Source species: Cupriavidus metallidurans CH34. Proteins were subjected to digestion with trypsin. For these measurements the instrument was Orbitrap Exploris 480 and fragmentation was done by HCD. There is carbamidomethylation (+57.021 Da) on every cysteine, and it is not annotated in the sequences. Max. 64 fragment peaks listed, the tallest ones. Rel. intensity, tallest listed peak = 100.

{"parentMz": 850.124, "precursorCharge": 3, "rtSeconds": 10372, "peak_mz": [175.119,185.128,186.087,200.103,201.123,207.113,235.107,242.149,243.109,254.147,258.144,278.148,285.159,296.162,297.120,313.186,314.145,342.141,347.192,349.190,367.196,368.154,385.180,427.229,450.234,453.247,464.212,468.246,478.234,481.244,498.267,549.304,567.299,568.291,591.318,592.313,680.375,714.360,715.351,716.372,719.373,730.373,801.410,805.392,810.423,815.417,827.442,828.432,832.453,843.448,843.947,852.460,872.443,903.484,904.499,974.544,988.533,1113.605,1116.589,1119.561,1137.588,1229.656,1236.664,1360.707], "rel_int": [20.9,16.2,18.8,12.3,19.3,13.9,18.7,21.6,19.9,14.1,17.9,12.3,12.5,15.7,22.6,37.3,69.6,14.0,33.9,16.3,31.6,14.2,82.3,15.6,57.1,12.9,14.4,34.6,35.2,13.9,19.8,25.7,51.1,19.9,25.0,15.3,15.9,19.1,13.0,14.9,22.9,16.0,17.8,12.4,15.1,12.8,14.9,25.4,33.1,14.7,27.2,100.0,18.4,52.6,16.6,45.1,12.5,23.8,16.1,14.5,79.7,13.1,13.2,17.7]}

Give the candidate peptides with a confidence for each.
ANQAIFSIPPTATVYAALQLMAEK [secure, 99%]

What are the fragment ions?
185.128 = internal AI, 186.087 = b2, 200.103 = internal QA, 201.123 = internal SI, 207.113 = internal FS-CO, 235.107 = internal FS, 242.149 = internal LQ, 243.109 = internal NQ, 258.144 = y2-H2O, 296.162 = y5 2+, 297.120 = b3-NH3, 313.186 = internal QAI, 314.145 = b3, 347.192 = y3, 367.196 = internal PPTA, 368.154 = b4-NH3, 385.180 = b4, 427.229 = internal NQAI, 468.246 = internal PPTAT, 478.234 = y4, 481.244 = b5-NH3, 498.267 = b5, 591.318 = y5, 714.360 = b7-H2O, 715.351 = b7-NH3, 719.373 = y6, 815.417 = y7-NH3, 827.442 = b8-H2O, 828.432 = b8-NH3, 832.453 = y7, 843.448 = y16-H2O 2+, 843.947 = y16-NH3 2+, 852.460 = y16 2+, 903.484 = y8, 974.544 = y9, 1137.588 = y10, 1236.664 = y11

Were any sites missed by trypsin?
None.

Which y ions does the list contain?
y3, y4, y5, y6, y7, y8, y9, y10, y11 and y16.

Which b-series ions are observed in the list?
b2, b3, b4 and b5.

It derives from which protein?
CBS domain-containing protein (Rmet_0016, Q1LSH4), residues 12 to 35.